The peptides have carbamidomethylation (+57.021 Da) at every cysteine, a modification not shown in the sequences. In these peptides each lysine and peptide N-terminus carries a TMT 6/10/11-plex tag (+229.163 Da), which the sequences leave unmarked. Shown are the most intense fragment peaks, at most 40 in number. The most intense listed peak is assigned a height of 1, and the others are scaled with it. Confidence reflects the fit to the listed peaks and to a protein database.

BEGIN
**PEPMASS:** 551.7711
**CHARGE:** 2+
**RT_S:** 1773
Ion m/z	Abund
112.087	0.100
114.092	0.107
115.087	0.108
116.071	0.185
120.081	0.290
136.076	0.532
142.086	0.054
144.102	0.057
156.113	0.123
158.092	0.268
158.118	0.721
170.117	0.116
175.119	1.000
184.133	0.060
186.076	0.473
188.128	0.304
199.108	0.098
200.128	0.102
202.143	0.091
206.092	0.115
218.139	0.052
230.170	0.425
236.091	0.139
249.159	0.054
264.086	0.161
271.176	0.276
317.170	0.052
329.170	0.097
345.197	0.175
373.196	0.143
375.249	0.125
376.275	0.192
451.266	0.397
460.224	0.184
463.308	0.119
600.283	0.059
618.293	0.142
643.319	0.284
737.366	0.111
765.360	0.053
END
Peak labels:
112.087 → immonium R-NH3
120.081 → immonium F
136.076 → immonium Y
158.092 → y1-NH3
175.119 → y1
230.170 → intact tag
345.197 → b1
460.224 → b2
600.283 → b4-H2O
618.293 → b4
643.319 → y5
737.366 → a5
765.360 → b5
Top hit: DDGTFYR
Confidence in the match: 98%
Chemical formula: C46[13C]4H72N11[15N]O16; Theoretical neutral mass: 1101.5294 Da; Precursor mass error: -1.6 ppm; Explained intensity: 44%; Observed mass: 1101.528 Da

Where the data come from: Organism: Mus musculus. Sample conditions: strain: C57BL/6 background; material: tibialis anterior muscle; health: mixed: healthy and Duchenne muscular dystrophy models; time: 16 weeks of age; multiplexed genotypes: wild type, mdx, mdx52 (3 mice each); fraction: IEF fraction 14. Proteins were proteolysed with trypsin. Data were collected with HCD fragmentation on Q Exactive.